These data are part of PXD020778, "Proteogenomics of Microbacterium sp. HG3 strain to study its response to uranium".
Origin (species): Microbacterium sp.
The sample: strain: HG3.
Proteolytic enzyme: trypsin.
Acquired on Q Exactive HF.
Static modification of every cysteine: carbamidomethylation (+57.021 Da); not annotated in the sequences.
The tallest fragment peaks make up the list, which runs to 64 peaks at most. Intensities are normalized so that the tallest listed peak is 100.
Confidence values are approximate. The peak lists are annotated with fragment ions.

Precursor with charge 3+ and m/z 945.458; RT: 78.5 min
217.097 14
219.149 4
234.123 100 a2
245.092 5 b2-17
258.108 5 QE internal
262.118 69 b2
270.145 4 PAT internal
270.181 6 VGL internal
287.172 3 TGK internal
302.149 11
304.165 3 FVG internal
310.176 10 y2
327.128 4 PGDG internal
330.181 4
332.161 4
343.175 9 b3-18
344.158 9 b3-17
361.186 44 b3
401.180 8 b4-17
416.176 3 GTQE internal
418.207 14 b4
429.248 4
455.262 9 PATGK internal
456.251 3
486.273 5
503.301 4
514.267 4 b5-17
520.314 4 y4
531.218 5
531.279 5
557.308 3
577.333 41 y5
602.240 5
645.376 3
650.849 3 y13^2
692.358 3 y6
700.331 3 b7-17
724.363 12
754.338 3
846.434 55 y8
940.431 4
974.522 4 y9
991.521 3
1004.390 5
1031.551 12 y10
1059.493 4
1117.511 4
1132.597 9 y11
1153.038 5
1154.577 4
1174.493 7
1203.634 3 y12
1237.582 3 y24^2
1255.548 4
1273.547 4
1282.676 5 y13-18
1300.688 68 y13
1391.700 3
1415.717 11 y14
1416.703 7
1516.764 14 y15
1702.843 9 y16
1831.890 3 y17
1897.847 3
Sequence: NFVGLADGTQEWTDPATGKPGDGPLYK
ID confidence: confident, 99%
Share of listed intensity explained: 79%
Backbone bonds with an ion: 17 of 26
Source protein: Peptidylprolyl isomerase (NMQ05_00110, A0ACD4B5Z3)
Position in protein: 32-58
Order not fixed by the main ion series: N1-F2, L5-Q10, P20-G21, P24-L25, Y26-K27